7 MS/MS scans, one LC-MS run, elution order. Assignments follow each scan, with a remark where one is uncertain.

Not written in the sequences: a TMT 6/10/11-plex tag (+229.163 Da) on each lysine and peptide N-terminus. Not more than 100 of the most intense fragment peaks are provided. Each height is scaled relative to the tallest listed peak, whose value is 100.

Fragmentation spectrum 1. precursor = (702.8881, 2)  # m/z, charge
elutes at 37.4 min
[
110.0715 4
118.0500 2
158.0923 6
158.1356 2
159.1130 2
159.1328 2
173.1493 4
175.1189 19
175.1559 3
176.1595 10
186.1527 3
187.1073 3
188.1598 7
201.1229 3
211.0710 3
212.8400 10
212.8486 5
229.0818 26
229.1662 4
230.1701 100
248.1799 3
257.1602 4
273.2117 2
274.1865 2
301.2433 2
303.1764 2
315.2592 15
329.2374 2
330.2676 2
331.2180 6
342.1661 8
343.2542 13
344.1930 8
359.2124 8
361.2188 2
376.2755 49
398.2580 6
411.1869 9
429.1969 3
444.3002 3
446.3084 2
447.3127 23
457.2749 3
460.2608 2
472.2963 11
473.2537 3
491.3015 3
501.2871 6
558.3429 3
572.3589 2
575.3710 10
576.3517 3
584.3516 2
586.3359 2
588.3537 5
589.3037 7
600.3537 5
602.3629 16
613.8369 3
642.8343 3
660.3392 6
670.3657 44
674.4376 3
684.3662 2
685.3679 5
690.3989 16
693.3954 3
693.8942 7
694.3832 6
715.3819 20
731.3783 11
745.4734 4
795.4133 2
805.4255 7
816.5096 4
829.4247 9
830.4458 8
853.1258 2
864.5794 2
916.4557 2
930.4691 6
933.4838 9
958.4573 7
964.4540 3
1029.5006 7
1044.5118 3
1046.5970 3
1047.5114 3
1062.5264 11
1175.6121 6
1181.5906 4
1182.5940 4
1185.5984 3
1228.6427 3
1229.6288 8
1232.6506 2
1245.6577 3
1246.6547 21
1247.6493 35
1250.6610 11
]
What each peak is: 376.2755 y1 +K; 447.3127 y2 +A; 576.3517 y3 +E; 690.3989 y4 +N; 805.4255 y5 +D; 933.4838 y6 +Q; 1062.5264 y7 +E; 343.2542 b1 +I; 472.2963 b2 +E; 600.3537 b3 +Q; 715.3819 b4 +D; 829.4247 b5 +N; 1029.5006 b7 +EA; 558.3429 y3-H2O; 916.4557 y6-NH3; 1044.5118 y7-H2O; 315.2592 a1; 444.3002 a2; 572.3589 a3; 694.3832 prec-NH3 2+; 230.1701 cleaved tag
Peptide: IEQDNEAK - 99%
Modified residues: only the fixed ones
Precursor error: -3.2 ppm

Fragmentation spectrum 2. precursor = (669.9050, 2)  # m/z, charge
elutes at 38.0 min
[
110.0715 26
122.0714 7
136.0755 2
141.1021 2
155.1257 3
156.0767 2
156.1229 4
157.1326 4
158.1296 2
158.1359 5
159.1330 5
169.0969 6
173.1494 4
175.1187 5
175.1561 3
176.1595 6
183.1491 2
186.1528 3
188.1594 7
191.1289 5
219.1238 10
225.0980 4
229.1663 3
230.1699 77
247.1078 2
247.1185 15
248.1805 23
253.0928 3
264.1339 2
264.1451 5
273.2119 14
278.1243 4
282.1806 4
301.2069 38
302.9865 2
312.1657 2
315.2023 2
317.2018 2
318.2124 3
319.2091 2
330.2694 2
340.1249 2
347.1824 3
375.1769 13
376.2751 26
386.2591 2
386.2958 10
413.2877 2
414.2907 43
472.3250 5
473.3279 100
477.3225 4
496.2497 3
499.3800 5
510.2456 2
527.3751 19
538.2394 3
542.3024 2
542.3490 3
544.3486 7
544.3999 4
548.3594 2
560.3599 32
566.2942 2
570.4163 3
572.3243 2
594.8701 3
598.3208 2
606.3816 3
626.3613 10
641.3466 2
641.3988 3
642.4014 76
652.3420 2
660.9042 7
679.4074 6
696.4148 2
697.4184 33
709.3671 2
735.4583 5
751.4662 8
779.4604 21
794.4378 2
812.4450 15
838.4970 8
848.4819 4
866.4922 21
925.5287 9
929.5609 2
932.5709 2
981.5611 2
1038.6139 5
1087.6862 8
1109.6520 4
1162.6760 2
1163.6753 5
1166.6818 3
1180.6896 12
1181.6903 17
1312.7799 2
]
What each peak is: 376.2751 y1 +K; 473.3279 y2 +P; 560.3599 y3 +S; 697.4184 y4 +H; 812.4450 y5 +D; 925.5287 y6 +I; 1038.6139 y7 +L; 301.2069 b1 +A; 414.2907 b2 +L; 527.3751 b3 +I; 642.4014 b4 +D; 779.4604 b5 +H; 866.4922 b6 +S; 542.3490 y3-H2O; 679.4074 y4-H2O; 794.4378 y5-H2O; 848.4819 b6-H2O; 273.2119 a1; 386.2958 a2; 499.3800 a3; 751.4662 a5; 838.4970 a6; 660.9042 prec-H2O 2+; 225.0980 internal HS; 253.0928 internal DH; 340.1249 internal DHS; 110.0715 imm(H); 230.1699 cleaved tag
Peptide: ALIDHSPK - 99%
Modified residues: only the fixed ones
Precursor error: -8.8 ppm

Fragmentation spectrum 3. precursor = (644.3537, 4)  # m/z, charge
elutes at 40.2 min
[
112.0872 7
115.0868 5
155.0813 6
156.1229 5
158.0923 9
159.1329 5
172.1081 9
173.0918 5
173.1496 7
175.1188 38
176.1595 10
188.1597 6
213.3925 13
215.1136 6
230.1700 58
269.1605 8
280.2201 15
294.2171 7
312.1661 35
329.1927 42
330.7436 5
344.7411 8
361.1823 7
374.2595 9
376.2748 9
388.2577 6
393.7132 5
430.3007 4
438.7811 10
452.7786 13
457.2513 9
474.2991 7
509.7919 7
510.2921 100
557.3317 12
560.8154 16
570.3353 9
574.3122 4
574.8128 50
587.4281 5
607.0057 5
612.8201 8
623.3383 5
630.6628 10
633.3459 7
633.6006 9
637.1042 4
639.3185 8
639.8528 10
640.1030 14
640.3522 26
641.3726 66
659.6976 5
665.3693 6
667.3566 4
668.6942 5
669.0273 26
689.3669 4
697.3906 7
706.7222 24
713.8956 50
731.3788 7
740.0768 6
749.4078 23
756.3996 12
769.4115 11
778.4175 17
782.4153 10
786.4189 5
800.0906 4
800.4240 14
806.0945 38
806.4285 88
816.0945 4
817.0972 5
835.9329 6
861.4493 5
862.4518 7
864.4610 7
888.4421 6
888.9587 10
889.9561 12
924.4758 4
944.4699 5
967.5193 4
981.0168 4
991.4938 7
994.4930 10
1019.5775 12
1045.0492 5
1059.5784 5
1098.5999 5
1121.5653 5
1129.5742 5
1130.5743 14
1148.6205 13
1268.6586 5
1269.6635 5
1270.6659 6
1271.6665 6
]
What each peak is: 175.1188 y1 +R; 329.1927 y3 +PG; 457.2513 y4 +Q; 570.3353 y5 +L; 641.3726 y6 +A; 756.3996 y7 +D; 557.3317 y8 2+ +K; 665.3693 y10 2+ +SE; 713.8956 y11 2+ +P; 778.4175 y12 2+ +E; 835.9329 y13 2+ +D; 994.4930 y16 2+ +TSE; 587.4281 b1 +K; 294.2171 b1 2+; 344.7411 b2 2+ +T; 388.2577 b3 2+ +S; 452.7786 b4 2+ +E; 1019.5775 b5 +D; 510.2921 b5 2+; 1148.6205 b6 +E; 574.8128 b6 2+; 623.3383 b7 2+ +P; 731.3788 b9 2+ +SE; 607.0057 b10 3+ +K; 967.5193 b11 2+ +D; 669.0273 b12 3+ +A; 1059.5784 b13 2+ +L; 706.7222 b13 3+; 749.4078 b14 3+ +Q; 158.0923 y1-NH3; 215.1136 y2-NH3; 312.1661 y3-NH3; 769.4115 y12-H2O 2+; 639.8528 prec-H2O 4+; 640.1030 prec-NH3 4+; 155.0813 internal PG; 689.3669 internal SEKD; 786.4189 internal PSEKD; 112.0872 imm(R-NH3); 230.1700 cleaved tag; 640.3522 prec-NH3 4+ iso1
Peptide: KTSEDEPSEKDALQPGR - 99%
Modified residues: only the fixed ones
Precursor error: -1.9 ppm

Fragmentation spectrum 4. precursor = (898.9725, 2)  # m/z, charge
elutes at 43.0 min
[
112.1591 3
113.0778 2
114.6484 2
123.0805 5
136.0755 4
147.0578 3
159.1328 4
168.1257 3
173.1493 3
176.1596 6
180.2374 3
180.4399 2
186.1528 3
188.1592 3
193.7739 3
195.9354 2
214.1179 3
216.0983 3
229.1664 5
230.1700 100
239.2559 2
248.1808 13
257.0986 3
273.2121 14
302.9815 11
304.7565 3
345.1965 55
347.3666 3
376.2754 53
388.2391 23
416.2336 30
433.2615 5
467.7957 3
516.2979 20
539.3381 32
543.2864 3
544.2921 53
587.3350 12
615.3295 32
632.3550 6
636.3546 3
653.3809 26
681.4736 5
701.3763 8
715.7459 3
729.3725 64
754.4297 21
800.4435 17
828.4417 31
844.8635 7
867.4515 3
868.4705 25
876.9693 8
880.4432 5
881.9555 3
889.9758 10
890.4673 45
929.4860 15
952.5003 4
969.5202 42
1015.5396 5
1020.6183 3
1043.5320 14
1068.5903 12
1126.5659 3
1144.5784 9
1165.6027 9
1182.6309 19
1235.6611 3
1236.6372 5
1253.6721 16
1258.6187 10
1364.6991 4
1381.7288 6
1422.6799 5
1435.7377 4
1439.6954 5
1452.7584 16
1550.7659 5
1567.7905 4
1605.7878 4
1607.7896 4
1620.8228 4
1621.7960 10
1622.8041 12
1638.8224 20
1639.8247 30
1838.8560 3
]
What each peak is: 376.2754 y1 +K; 539.3381 y2 +Y; 653.3809 y3 +N; 754.4297 y4 +T; 868.4705 y5 +N; 969.5202 y6 +T; 1068.5903 y7 +V; 1182.6309 y8 +N; 1253.6721 y9 +A; 1381.7288 y10 +Q; 1452.7584 y11 +A; 345.1965 b1 +D; 416.2336 b2 +A; 544.2921 b3 +Q; 615.3295 b4 +A; 729.3725 b5 +N; 828.4417 b6 +V; 929.4860 b7 +T; 1043.5320 b8 +N; 1144.5784 b9 +T; 1258.6187 b10 +N; 636.3546 y3-NH3; 952.5003 y6-NH3; 1165.6027 y8-NH3; 1235.6611 y9-H2O; 1236.6372 y9-NH3; 1364.6991 y10-NH3; 1435.7377 y11-NH3; 1126.5659 b9-H2O; 388.2391 a2; 516.2979 a3; 587.3350 a4; 701.3763 a5; 800.4435 a6; 1015.5396 a8; 889.9758 prec-H2O 2+; 890.4673 prec-NH3 2+; 214.1179 internal NV; 216.0983 internal TN; 136.0755 imm(Y); 230.1700 cleaved tag
Peptide: DAQANVTNTNYK - 99%
Modified residues: only the fixed ones
Precursor error: -9.2 ppm

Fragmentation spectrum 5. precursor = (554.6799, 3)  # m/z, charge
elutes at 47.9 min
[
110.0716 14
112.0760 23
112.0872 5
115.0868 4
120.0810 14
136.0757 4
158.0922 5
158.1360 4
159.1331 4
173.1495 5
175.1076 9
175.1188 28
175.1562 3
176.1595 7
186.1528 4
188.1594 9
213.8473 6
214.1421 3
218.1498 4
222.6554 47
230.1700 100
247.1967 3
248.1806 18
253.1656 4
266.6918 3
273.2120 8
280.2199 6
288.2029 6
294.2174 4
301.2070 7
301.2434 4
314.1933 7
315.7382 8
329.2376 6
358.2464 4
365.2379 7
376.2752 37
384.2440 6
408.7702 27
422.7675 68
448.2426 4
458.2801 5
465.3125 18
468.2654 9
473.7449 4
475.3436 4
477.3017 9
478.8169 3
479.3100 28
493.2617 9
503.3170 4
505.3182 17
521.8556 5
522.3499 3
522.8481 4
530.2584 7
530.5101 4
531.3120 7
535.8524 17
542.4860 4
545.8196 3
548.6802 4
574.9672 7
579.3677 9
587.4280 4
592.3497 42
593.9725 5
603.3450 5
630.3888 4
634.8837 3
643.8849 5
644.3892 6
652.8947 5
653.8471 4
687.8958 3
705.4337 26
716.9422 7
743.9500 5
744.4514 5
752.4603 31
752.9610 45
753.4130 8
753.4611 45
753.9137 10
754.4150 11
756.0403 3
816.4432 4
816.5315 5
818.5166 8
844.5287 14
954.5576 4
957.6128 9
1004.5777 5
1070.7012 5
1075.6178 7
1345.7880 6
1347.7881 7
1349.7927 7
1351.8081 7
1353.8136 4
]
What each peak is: 376.2752 y1 +K; 505.3182 y2 +E; 253.1656 y2 2+; 592.3497 y3 +S; 705.4337 y4 +L; 818.5166 y5 +I; 1004.5777 y7 +GE; 1075.6178 y8 +A; 587.4280 b1 +K; 294.2174 b1 2+; 358.2464 b3 2+ +AG; 844.5287 b4 +E; 422.7675 b4 2+; 957.6128 b5 +I; 479.3100 b5 2+; 1070.7012 b6 +L; 535.8524 b6 2+; 579.3677 b7 2+ +S; 643.8849 b8 2+ +E; 634.8837 b8-H2O 2+; 816.5315 a4; 548.6802 prec-H2O 3+; 230.1700 cleaved tag; 644.3892 b8 2+ iso1
Peptide: KAGEILSEK - 70% or KAGELISEK - 30%

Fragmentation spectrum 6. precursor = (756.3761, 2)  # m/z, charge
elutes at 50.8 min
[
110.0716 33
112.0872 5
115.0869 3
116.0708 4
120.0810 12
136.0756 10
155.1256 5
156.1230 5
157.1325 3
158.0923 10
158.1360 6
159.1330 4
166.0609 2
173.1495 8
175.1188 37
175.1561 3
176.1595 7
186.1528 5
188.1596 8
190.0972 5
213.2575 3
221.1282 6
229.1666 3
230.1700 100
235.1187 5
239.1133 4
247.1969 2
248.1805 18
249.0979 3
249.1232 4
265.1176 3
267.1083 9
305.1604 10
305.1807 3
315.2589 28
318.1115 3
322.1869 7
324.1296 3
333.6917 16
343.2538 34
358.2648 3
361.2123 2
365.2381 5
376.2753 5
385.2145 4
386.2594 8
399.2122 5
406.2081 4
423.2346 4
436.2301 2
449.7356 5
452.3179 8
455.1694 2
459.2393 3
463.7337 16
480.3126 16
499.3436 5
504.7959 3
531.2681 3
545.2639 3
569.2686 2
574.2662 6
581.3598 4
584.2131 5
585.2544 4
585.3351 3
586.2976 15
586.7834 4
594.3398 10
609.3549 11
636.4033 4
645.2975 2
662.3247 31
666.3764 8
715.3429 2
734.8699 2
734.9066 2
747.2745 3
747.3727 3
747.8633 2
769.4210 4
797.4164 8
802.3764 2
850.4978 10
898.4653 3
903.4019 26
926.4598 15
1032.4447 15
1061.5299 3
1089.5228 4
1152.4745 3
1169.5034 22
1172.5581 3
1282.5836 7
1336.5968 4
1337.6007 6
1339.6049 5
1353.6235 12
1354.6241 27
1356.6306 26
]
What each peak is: 175.1188 y1 +R; 322.1869 y2 +F; 423.2346 y3 +T; 586.2976 y4 +Y; 715.3429 y5 +E; 903.4019 y7 +GM; 1032.4447 y8 +E; 1169.5034 y9 +H; 585.2544 y9 2+; 343.2538 b1 +L; 480.3126 b2 +H; 609.3549 b3 +E; 666.3764 b4 +G; 797.4164 b5 +M; 399.2122 b5 2+; 926.4598 b6 +E; 463.7337 b6 2+; 1089.5228 b7 +Y; 545.2639 b7 2+; 158.0923 y1-NH3; 305.1604 y2-NH3; 406.2081 y3-NH3; 569.2686 y4-NH3; 1152.4745 y9-NH3; 1172.5581 b8-H2O; 586.7834 b8-H2O 2+; 315.2589 a1; 452.3179 a2; 581.3598 a3; 769.4210 a5; 898.4653 a6; 1061.5299 a7; 747.3727 prec-H2O 2+; 747.8633 prec-NH3 2+; 221.1282 internal TF-CO; 239.1133 internal HE-CO; 249.0979 internal HE-H2O; 249.1232 internal TF; 265.1176 internal YT; 267.1083 internal HE; 318.1115 internal EGM; 324.1296 internal HEG; 455.1694 internal HEGM; 110.0716 imm(H); 112.0872 imm(R-NH3); 120.0810 imm(F); 136.0756 imm(Y); 230.1700 cleaved tag
Peptide: LHEGMEYTFR - 99%
Modified residues: only the fixed ones
Precursor error: -4.3 ppm

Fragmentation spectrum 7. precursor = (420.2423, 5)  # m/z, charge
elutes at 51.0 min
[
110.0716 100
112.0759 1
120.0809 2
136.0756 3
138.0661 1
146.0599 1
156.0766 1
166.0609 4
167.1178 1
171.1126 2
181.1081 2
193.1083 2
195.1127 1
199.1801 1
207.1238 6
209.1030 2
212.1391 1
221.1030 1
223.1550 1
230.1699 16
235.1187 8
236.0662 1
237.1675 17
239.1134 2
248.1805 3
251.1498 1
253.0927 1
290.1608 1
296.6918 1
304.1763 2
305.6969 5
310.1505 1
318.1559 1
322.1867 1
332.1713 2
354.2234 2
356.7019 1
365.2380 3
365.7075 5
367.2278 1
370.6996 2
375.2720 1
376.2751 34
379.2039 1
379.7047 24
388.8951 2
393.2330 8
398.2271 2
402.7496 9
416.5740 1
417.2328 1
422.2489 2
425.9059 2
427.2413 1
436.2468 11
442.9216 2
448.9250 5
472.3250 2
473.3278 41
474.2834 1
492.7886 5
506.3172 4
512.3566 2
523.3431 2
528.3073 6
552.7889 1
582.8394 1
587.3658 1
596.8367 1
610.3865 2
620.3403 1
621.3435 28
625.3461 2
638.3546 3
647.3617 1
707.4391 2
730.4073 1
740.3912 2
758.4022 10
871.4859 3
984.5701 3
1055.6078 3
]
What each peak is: 376.2751 y1 +K; 473.3278 y2 +P; 237.1675 y2 2+; 610.3865 y3 +H; 305.6969 y3 2+; 707.4391 y4 +P; 354.2234 y4 2+; 402.7496 y5 2+ +P; 393.2330 b1 +Y; 506.3172 b2 +L; 621.3435 b3 +D; 758.4022 b4 +H; 379.7047 b4 2+; 871.4859 b5 +L; 436.2468 b5 2+; 984.5701 b6 +L; 492.7886 b6 2+; 1055.6078 b7 +A; 528.3073 b7 2+; 596.8367 b8 2+ +H; 398.2271 b8 3+; 647.3617 b9 2+ +T; 740.3912 b4-H2O; 370.6996 b4-H2O 2+; 427.2413 b5-H2O 2+; 638.3546 b9-H2O 2+; 365.2380 a1; 730.4073 a4; 167.1178 internal PP-CO; 181.1081 internal AH-CO; 195.1127 internal PP; 207.1238 internal PH-CO; 209.1030 internal AH; 221.1030 internal HT-H2O; 223.1550 internal HL-CO; 235.1187 internal PH; 239.1134 internal HT; 251.1498 internal HL; 253.0927 internal DH; 310.1505 internal AHT; 322.1867 internal LAH; 332.1713 internal PPH; 110.0716 imm(H); 136.0756 imm(Y); 230.1699 cleaved tag
Peptide: YLDHLLAHTPPHPK - 99%
Modified residues: only the fixed ones
Precursor error: -8.8 ppm

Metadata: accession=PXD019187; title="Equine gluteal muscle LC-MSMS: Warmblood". The analysed material came from Equus caballus. Experimental condition: strain: Warmblood; material: gluteus medius muscle; mixed groups: myofibrillar myopathy and control horses in one TMT10 set; extract: RIPA buffer protein extract, tryptic peptides. Digestion was done with trypsin. MS used: Q Exactive HF.